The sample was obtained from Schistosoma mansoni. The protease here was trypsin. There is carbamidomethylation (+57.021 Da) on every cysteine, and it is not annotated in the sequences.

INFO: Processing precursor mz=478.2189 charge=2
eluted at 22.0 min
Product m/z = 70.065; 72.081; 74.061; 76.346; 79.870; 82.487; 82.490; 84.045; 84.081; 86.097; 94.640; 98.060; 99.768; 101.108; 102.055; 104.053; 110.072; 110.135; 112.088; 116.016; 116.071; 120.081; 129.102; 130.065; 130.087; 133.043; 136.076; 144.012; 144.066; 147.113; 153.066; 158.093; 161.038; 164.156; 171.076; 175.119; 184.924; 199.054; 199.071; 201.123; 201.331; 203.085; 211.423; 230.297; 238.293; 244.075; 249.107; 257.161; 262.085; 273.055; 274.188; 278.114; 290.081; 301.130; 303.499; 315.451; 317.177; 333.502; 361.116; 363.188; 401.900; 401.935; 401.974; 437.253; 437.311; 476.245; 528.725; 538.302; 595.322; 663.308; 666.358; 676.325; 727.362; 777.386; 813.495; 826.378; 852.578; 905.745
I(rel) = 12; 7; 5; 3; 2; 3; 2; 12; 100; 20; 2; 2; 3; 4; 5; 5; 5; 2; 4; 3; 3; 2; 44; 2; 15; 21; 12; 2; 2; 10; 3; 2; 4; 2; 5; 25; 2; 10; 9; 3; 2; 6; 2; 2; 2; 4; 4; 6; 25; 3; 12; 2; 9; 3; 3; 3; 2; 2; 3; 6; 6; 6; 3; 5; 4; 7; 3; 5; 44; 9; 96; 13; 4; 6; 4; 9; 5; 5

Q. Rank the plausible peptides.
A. CEAGTYVR
Confidence in the match: near certain

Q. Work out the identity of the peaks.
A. {"y6": 666.36, "y5": 595.32, "y1": 175.12, "a2": 262.09, "a1": 133.04, "immonium E-18": 84.05, "y2": 274.19, "immonium Y": 136.08, "b2": 290.08, "immonium V": 72.08, "y2-17": 257.16, "y7-18": 777.39, "immonium E": 102.06, "y4": 538.30, "immonium T": 74.06, "y3": 437.25, "immonium R-17": 112.09, "b3": 361.12, "y1-17": 158.09}

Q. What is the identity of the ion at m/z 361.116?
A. Ion b3 is the peak at m/z 361.116: the first 3 residues (CEA), charge 1+.